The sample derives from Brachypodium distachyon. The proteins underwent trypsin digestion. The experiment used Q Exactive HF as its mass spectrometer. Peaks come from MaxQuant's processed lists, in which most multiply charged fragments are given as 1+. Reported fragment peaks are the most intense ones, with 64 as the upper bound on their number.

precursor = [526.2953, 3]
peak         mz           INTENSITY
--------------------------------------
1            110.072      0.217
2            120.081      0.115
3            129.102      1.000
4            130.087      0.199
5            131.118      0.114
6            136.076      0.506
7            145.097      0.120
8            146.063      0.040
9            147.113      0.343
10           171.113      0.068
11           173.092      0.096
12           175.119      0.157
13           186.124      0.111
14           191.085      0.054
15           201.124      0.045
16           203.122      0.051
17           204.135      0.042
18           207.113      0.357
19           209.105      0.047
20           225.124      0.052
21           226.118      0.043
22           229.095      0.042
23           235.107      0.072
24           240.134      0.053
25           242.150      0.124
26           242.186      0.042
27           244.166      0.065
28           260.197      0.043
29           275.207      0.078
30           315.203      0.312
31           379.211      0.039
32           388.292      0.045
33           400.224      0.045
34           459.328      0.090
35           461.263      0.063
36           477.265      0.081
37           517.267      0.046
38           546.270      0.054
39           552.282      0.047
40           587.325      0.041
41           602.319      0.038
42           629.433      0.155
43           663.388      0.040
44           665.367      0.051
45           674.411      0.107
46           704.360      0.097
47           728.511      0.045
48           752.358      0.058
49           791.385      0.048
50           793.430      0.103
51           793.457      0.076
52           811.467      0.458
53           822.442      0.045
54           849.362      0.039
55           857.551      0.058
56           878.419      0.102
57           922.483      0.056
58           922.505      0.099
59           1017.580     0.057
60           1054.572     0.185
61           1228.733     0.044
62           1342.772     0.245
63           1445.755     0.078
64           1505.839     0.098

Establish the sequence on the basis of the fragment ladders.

The precursor at m/z 526.2953 with charge 3+ has a neutral mass of 1575.864 Da.

y ions read from the C-terminal end; the starting point is water plus a proton (19.018):
y1 147.113: +128.095 = K
y2 275.207: +128.094 = K
y3 388.292: +113.085 = L/I
y4 459.328: +71.036 = A
y6 629.433: +170.105 = a gap consistent with A + V, or G + L/I
y7 728.511: +99.078 = V
y8 857.551: +129.040 = E
y? 1228.733: +371.182 = unidentified residues
y? 1342.772: +114.039 = N
y? 1505.839: +163.067 = Y
Step from the final y ion to the whole peptide (MH+): 71.03 = A

b ladder, read from the N-terminal end, beginning with a proton (1.007):
b2 235.107: +234.100 = a gap consistent with A + Y, or F + S, or H + P
b? 849.362: +614.255 = unidentified residues

Combined: AYN<371.182>EV<170.105>ALKK. These steps give only the mass of each gap. L is written for L/I.

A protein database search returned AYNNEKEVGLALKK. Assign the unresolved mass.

371.182 Da is NEK, whose residues add up to 371.180.
170.105 Da is GL, whose residues add up to 170.106.
Whole peptide: calculated 1575.862 Da, measured 1575.864.

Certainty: near certain
Peak assignments: y1-H2O (129.102), imm. Y (136.076), a2 (207.113), y1 (147.113), y12 (1342.772), y1-NH3 (130.087), y6 (629.433), GLA internal (242.150), y13 (1505.839), y4 (459.328), y2 (275.207), b2 (235.107), y8 (857.551), y3 (388.292), y7 (728.511), y11 (1228.733), b7 (849.362)